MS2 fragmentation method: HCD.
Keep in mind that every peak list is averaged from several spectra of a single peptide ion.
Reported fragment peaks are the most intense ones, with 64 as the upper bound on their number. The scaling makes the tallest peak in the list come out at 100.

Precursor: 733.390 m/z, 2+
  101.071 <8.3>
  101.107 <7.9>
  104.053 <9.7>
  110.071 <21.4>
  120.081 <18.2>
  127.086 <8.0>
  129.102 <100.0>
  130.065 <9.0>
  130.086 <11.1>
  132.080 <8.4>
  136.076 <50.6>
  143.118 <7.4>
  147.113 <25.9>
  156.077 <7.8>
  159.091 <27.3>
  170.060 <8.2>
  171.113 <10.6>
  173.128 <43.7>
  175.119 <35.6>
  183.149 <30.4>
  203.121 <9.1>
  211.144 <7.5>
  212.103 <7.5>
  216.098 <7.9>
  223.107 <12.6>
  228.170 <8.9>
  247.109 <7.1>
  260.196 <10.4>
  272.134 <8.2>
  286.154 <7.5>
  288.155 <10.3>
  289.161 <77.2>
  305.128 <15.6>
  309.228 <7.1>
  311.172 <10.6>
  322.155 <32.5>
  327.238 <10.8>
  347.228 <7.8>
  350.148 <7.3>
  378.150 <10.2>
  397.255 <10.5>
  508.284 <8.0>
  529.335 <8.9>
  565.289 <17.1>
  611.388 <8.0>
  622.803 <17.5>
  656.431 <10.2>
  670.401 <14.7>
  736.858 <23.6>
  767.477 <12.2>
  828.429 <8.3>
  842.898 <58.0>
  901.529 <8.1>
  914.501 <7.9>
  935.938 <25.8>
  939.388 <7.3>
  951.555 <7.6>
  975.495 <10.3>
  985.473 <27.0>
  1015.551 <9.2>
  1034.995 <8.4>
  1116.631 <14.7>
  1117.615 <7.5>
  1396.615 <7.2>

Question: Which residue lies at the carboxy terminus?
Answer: Lysine [K].

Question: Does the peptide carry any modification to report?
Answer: Yes. What should be reported: oxidation on M6.

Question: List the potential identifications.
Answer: SLSYTM[Oxidation]GVTLHLK, probability 99%

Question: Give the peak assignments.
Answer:
y1: 147.113
y2: 260.196
y3: 397.255
y5: 611.388
y7: 767.477
y9: 1015.551
y9++: 508.284
b3: 288.155
y1-H2O: 129.102
y1-NH3: 130.086
y9-CH4SO: 951.555
a2: 173.128
Imm-K: 101.107
Imm-M: 104.053
Imm-H: 110.071
Imm-Y: 136.076

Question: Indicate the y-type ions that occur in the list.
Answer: y1, y2, y3, y5, y7 and y9.

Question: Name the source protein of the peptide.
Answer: Histidine biosynthesis bifunctional protein HisB (hisB, P06987), residues 304 to 316.

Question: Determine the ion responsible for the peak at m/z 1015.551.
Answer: You are looking at y9 at m/z 1015.551, which corresponds to the last 9 residues (TMGVTLHLK), charge 1+.

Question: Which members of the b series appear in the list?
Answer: b3.